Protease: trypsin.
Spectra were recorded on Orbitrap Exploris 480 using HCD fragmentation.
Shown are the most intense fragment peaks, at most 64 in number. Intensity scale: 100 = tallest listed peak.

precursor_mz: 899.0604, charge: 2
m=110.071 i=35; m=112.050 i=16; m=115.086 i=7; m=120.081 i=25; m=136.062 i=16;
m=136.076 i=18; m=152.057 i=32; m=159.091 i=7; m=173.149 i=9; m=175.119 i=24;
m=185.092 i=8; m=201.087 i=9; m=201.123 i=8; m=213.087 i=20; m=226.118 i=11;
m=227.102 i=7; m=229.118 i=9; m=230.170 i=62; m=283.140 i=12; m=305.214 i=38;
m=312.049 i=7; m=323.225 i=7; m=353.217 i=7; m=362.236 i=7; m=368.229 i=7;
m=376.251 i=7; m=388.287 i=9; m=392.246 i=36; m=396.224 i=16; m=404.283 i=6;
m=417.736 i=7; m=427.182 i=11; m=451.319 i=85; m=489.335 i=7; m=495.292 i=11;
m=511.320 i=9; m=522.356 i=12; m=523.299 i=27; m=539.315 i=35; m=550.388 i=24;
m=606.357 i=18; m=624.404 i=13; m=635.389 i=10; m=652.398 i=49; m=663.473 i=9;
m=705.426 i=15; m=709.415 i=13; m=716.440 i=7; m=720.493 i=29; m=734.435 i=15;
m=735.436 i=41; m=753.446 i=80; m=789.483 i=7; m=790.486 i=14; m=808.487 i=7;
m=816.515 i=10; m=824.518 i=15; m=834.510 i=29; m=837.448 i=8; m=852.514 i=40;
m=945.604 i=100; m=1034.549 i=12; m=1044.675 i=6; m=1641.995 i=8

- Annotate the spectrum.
  * 120.081 = Imm-F
* 201.123 = int. TV
* 226.118 = int. PQ
* 283.140 = int. PQG
* 305.214 = cleaved tag
* 392.246 = b1
* 396.224 = int. PQGL
* 451.319 = y1
* 495.292 = int. PQGLV
* 511.320 = a2
* 539.315 = b2
* 550.388 = y2
* 624.404 = a3
* 652.398 = b3
* 663.473 = y3
* 720.493 = y4
* 735.436 = b4-H2O
* 753.446 = b4
* 824.518 = a5
* 834.510 = b5-H2O
* 852.514 = b5
* 945.604 = y6
* 1044.675 = y7

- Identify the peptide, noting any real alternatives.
  * [+304.2071]-SFLTVPQGLVK[+304.2071] - firm

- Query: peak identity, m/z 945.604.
  The ion y6 accounts for m/z 945.604: the last 6 residues (PQGLVK), charge 1+.

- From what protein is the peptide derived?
  Glomulin (GLMN, Q92990), residues 360 to 370.

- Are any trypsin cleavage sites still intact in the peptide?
  Missed sites: 0.

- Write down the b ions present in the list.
  b1, b2, b3, b4 and b5.